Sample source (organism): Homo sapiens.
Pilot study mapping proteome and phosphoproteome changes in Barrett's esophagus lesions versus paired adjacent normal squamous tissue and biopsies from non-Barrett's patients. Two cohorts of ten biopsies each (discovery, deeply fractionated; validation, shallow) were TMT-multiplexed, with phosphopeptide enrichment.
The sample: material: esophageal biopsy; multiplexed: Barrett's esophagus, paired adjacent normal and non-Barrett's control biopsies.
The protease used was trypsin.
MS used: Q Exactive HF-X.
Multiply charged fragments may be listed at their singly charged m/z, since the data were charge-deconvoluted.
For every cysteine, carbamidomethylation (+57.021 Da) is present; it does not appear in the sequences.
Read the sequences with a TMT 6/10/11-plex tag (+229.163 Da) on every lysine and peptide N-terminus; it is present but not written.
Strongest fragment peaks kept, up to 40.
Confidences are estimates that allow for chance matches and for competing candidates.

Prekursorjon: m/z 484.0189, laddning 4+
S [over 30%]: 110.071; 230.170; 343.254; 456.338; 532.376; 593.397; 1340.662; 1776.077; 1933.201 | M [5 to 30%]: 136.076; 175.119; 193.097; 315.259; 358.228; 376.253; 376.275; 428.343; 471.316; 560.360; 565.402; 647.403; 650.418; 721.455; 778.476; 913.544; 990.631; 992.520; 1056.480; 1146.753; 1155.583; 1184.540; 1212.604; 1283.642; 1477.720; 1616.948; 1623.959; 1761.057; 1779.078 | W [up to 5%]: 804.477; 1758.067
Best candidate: IIHGAGYSEEDKR
Estimated confidence: confident
Runners-up: n/a
Modifications: only the fixed ones; Chemical formula: C79[13C]8H139N21[15N]2O26; Intensity explained: 68%; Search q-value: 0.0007; Source protein: Guanine nucleotide-binding protein subunit alpha-11 (GNA11, P29992)
Ions assigned: 175.119 y1, 532.376 y2, 647.403 y3, 992.520 y6, 1155.583 y7, 1212.604 y8, 1283.642 y9, 1340.662 y10, 1477.720 y11, 343.254 b1, 456.338 b2, 593.397 b3, 650.418 b4, 721.455 b5, 778.476 b6, 315.259 a1, 428.343 a2, 565.402 a3, 110.071 immonium H, 136.076 immonium Y, 230.170 whole tag